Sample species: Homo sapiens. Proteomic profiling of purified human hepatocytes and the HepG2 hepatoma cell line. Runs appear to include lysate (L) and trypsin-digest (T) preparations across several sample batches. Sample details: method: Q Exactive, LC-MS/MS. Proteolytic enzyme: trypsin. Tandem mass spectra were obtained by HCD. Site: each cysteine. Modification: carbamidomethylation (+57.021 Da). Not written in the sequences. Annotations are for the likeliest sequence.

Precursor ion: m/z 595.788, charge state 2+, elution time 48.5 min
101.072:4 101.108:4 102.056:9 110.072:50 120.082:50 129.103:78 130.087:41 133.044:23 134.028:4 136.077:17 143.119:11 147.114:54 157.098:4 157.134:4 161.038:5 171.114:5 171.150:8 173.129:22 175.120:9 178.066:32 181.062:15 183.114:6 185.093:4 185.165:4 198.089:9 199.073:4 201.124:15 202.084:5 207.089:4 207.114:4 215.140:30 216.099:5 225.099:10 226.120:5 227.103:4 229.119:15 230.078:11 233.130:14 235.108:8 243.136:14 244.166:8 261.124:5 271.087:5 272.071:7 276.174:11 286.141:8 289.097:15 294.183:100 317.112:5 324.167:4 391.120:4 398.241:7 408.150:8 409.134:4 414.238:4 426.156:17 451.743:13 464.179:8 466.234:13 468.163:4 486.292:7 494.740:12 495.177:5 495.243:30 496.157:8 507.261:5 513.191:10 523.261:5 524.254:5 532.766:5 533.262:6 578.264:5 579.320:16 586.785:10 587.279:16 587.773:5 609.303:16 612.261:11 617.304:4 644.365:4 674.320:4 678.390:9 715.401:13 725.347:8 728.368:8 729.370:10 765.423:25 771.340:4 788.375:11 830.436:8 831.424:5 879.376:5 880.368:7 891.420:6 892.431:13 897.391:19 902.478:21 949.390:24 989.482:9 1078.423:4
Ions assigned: 147.114 (y1+), 294.183 (y2+), 466.234 (y4+), 579.320 (y5+), 678.390 (y6+), 765.423 (y7+), 902.478 (y8+), 451.743 (y8++), 289.097 (b2+), 426.156 (b3+), 513.191 (b4+), 612.261 (b5+), 725.347 (b6+), 897.391 (b8+), 129.103 (y1-H2O+), 130.087 (y1-NH3+), 276.174 (y2-H2O+), 507.261 (y9-NH3++), 271.087 (b2-H2O+), 272.071 (b2-NH3+), 408.150 (b3-H2O+), 409.134 (b3-NH3+), 495.177 (b4-H2O+), 496.157 (b4-NH3+), 879.376 (b8-H2O+), 880.368 (b8-NH3+), 133.044 (a1+), 586.785 (precursor-H2O++), 587.279 (precursor-NH3++), 143.119 (int LG-CO), 171.114 (int LG), 207.089 (int HS-H2O), 225.099 (int HS), 286.141 (int LGD), 324.167 (int HSV), 101.072 (imm(Q)), 101.108 (imm(K)), 110.072 (imm(H)), 120.082 (imm(F))
Candidate peptides:
#1 CQHSVLGDFK (near certain, 99%)
PTMs: only the fixed ones; Elemental formula: C51H79N15O16S; Calculated monoisotopic mass: 1189.5550 Da; Intensity explained: 56%; Bond coverage: 7 of 9; Neutral mass: 1189.561 Da